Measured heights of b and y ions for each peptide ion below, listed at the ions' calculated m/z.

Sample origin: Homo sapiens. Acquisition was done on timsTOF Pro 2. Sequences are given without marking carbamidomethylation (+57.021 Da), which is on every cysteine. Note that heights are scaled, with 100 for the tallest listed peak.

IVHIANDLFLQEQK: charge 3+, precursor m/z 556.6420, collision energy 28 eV
275.171 = 55 = y2+
323.182 = 41 = y5++
350.219 = 62 = b3+
396.716 = 50 = y6++
404.214 = 41 = y3+
463.303 = 40 = b4+
532.273 = 87 = y4+
534.340 = 51 = b5+
568.827 = 55 = b10++
645.357 = 89 = y5+
648.383 = 24 = b6+
728.383 = 48 = y12++
763.410 = 49 = b7+
792.425 = 100 = y6+
876.494 = 39 = b8+
905.509 = 32 = y7+
1023.562 = 36 = b9+
1264.705 = 38 = b11+

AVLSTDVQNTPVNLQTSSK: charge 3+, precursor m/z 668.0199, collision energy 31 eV
321.177 = 42 = y3+
332.187 = 49 = y6++
422.225 = 100 = y4+
487.269 = 99 = y9++
537.793 = 33 = y10++
550.283 = 60 = y5+
587.304 = 35 = b6+
594.815 = 8 = y11++
663.367 = 22 = y6+
686.372 = 6 = b7+
777.410 = 25 = y7+
814.430 = 37 = b8+
816.415 = 89 = y15++
859.931 = 46 = y16++
876.479 = 15 = y8+
916.473 = 53 = y17++
928.473 = 35 = b9+
973.531 = 45 = y9+
1029.521 = 17 = b10+
1188.622 = 34 = y11+

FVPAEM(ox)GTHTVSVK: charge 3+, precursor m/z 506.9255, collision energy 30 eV
246.181 = 38 = y2+
247.144 = 26 = b2+
333.213 = 30 = y3+
432.282 = 32 = y4+
533.329 = 44 = y5+
544.277 = 19 = b5+
552.771 = 35 = y10++
588.290 = 4 = y11++
636.816 = 100 = y12++
670.388 = 14 = y6+
771.436 = 12 = y7+
828.457 = 23 = y8+
975.493 = 12 = y9+
1104.535 = 24 = y10+
1175.573 = 9 = y11+

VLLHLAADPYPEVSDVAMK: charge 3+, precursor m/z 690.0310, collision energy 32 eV
349.190 = 20 = y3+
417.248 = 69 = b8++
463.303 = 47 = b4+
465.774 = 80 = b9++
488.244 = 100 = y9++
563.286 = 20 = y5+
569.776 = 51 = y10++
576.387 = 41 = b5+
595.832 = 58 = b11++
647.424 = 37 = b6+
650.318 = 46 = y6+
718.461 = 44 = b7+
749.386 = 38 = y7+
833.488 = 57 = b8+
860.451 = 47 = b16++
878.429 = 20 = y8+
930.541 = 36 = b9+
975.482 = 96 = y9+
1093.604 = 40 = b10+

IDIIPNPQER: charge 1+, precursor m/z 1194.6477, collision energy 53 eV
529.273 = 10 = y4+
666.382 = 100 = b6+
740.369 = 69 = y6+
966.537 = 96 = y8+
1081.564 = 88 = y9+

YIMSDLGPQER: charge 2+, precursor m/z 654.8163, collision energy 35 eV
277.155 = 15 = b2+
586.294 = 96 = y5+
699.378 = 24 = y6+
780.360 = 100 = b7+
814.405 = 57 = y7+
901.437 = 61 = y8+
1032.478 = 58 = y9+

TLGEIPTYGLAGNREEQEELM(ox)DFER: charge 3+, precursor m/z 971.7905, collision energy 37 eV
401.203 = 67 = b4+
451.230 = 83 = y3+
514.287 = 100 = b5+
875.451 = 65 = b8+
899.389 = 84 = y14++
1152.016 = 84 = y19++
1200.542 = 68 = y20++
1257.084 = 69 = y21++
1350.116 = 62 = y23++